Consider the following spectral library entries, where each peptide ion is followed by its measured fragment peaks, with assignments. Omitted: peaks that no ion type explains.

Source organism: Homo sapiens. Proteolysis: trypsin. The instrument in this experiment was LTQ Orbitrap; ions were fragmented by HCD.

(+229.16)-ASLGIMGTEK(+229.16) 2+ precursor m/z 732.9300
230.171:1.000 "tag ion",
258.146:0.022 "internal SLG",
273.213:0.199 "a(1)+",
301.207:0.273 "b(1)+",
360.245:0.091 "a(2)+",
370.230:0.027 "b(2)-H2O+",
376.276:0.280 "y(1)+",
388.240:0.301 "b(2)+",
473.329:0.160 "a(3)+",
483.315:0.037 "b(3)-H2O+",
487.310:0.021 "y(2)-H2O+",
501.325:0.138 "b(3)+",
505.319:0.122 "y(2)+",
558.346:0.452 "b(4)+",
606.369:0.070 "y(3)+",
643.436:0.148 "a(5)+",
663.390:0.243 "y(4)+",
671.430:0.290 "b(5)+",
723.928:0.029 "prec-H2O++",
774.476:0.022 "a(6)+",
794.428:0.273 "y(5)+",
802.471:0.141 "b(6)+",
859.490:0.081 "b(7)+",
907.513:0.049 "y(6)+",
932.548:0.025 "a(8)+",
960.537:0.044 "b(8)+",
964.533:0.165 "y(7)+",
1077.618:0.044 "y(8)+",
1089.575:0.045 "b(9)+",
1164.652:0.132 "y(9)+"
P(correct): 0.99

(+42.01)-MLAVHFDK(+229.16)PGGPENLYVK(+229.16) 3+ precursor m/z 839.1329
110.071:0.731 "imm(H)",
120.081:0.147 "imm(F)",
136.076:0.127 "imm(Y)",
146.064:0.025 "a(1)+",
157.134:0.041 "internal LA-CO",
174.059:0.044 "b(1)+",
185.129:0.037 "internal LA",
209.140:0.026 "internal VH-CO",
212.104:0.029 "internal PGG",
227.103:0.043 "internal PE",
228.135:0.021 "internal NL",
230.171:1.000 "tag ion",
237.135:0.072 "internal VH",
257.141:0.067 "internal HF-CO",
285.135:0.049 "internal HF",
287.143:0.828 "b(2)+",
308.172:0.031 "internal AVH",
341.147:0.046 "internal PEN",
358.180:0.530 "b(3)+",
376.276:0.476 "y(1)+",
400.163:0.066 "internal HFD",
438.200:0.035 "internal PGGPE",
455.319:0.023 "internal K(+229.16)P",
457.247:0.056 "b(4)+",
473.294:0.054 "internal DK(+229.16)",
475.345:0.228 "y(2)+",
552.241:0.025 "internal PGGPEN",
569.364:0.025 "internal K(+229.16)PGG",
594.309:0.078 "b(5)+",
607.337:0.029 "b(8)++",
620.363:0.066 "internal FDK(+229.16)",
638.408:0.235 "y(3)+",
751.493:0.072 "y(4)+",
757.418:0.083 "internal HFDK(+229.16)",
821.985:0.033 "y(11)-NH3++",
830.499:0.148 "y(11)++",
848.513:0.025 "y(5)-NH3+",
856.400:0.039 "b(7)+",
865.542:0.062 "y(5)+",
888.011:0.044 "y(12)++",
961.548:0.102 "y(13)++",
994.578:0.040 "y(6)+",
1030.072:0.069 "y(14)++",
1091.636:0.056 "y(7)+",
1148.650:0.051 "y(8)+",
1205.670:0.035 "y(9)+",
1284.706:0.030 "y(10)-H2O+",
1302.725:0.162 "y(10)+"
P(correct): 0.99